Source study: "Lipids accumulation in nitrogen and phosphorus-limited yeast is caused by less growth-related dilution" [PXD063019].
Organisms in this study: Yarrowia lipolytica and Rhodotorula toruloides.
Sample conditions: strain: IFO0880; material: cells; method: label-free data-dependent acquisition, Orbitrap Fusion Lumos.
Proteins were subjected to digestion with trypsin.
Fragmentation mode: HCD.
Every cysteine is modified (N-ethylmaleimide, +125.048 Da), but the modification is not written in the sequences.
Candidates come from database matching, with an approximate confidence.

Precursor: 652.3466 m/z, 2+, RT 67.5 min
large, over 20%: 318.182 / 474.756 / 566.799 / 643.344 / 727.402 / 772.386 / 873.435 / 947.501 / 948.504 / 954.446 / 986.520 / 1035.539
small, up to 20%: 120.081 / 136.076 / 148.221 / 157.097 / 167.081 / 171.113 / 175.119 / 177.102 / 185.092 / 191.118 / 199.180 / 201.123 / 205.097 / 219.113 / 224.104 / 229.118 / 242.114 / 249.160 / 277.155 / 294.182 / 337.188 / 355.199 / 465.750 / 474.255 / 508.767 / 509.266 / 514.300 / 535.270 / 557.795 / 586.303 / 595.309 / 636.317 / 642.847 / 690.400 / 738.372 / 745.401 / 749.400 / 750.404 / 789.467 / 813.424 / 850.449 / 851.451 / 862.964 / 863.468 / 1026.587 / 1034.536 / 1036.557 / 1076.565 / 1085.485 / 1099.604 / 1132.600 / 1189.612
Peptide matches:
#1 GFLITEEPELR (0.99)
Mods: none
Molecular formula: C59H94N14O19
Mass error: -2.5 ppm
Explained intensity: 28%
Bonds covered: 7 of 10
Measured neutral mass: 1302.679 Da
Order not shown by the fragments: G1-F2, P8-L10
Matched peaks:
mz,ion
175.12,y1
514.30,y4
643.34,y5
772.39,y6
873.44,y7
986.52,y8
1099.60,y9
205.10,b2
318.18,b3
177.10,a2
120.08,immonium F